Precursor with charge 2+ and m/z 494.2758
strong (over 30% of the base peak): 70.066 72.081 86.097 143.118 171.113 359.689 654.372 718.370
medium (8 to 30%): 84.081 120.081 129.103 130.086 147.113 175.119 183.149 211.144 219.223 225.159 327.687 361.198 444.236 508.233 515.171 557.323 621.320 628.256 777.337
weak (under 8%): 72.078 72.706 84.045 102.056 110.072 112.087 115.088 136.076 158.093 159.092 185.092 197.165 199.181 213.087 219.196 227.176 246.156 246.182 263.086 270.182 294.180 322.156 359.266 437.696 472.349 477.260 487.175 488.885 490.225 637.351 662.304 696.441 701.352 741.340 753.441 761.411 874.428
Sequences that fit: {"GLVPLWM[Oxidation]R": "99%"}
Mods: oxidation on M7; Calculated monoisotopic mass: 986.5372 Da; Precursor mass error: -0.1 ppm; Cleavages seen: 6 of 7; Neutral mass: 986.537 Da; Stretches of unproven order: G1-L2
Fragment matches:
imm P 70.066
imm V 72.081
imm L/I 86.097
imm R-NH3 112.087
a2+ 143.118
y1-NH3+ 158.093
imm W 159.092
b2+ 171.113
y1+ 175.119
internal PL-CO 183.149
internal PL 211.144
b3+ 270.182
y2+ 322.156
y5-CH4SO++ 327.687
y5++ 359.689
y3-CH4SO+ 444.236
y3-H2O+ 490.225
y3+ 508.233
y4-CH4SO+ 557.323
y4+ 621.320
y5-CH4SO+ 654.372
y5+ 718.370
y6-CH4SO+ 753.441

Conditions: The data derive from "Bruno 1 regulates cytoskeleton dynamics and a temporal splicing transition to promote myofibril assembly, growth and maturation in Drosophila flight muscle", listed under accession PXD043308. In terms of species, the sample is from Drosophila melanogaster. Sample details: material: flight muscle. Enzyme: trypsin. Tandem mass spectra were obtained on Q Exactive HF by means of HCD fragmentation.